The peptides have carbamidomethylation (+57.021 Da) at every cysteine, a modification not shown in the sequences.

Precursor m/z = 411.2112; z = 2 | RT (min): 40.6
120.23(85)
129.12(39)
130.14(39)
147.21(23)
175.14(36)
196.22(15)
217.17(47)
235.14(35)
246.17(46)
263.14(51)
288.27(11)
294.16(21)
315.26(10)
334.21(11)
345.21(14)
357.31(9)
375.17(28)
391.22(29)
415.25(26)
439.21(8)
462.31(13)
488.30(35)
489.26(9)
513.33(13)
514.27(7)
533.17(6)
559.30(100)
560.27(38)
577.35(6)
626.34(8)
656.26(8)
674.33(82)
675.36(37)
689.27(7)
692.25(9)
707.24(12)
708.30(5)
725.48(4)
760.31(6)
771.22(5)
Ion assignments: 175.14 [y1 +R]; 246.17 [y2 +A]; 375.17 [y3 +E]; 488.30 [y4 +L]; 559.30 [y5 +A]; 674.33 [y6 +D]; 263.14 [b2 +FD]; 334.21 [b3 +A]; 656.26 [y6-H2O]; 235.14 [a2]; 489.26 [y4 isotope]; 560.27 [y5 isotope]; 675.36 [y6 isotope]
Candidate: FDALEAR
ID confidence: 99%
Monoisotopic mass: 820.4079 Da | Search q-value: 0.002 | Protein's organism: Danio rerio

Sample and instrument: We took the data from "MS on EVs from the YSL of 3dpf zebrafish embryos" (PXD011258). This sample is of Danio rerio origin. Conditions of this sample: material: extracellular vesicles. Enzyme: trypsin. The fragmentation method was HCD, and the measurements were made on LTQ Orbitrap. Fragment masses are of low resolution, good to about 0.5 m/z.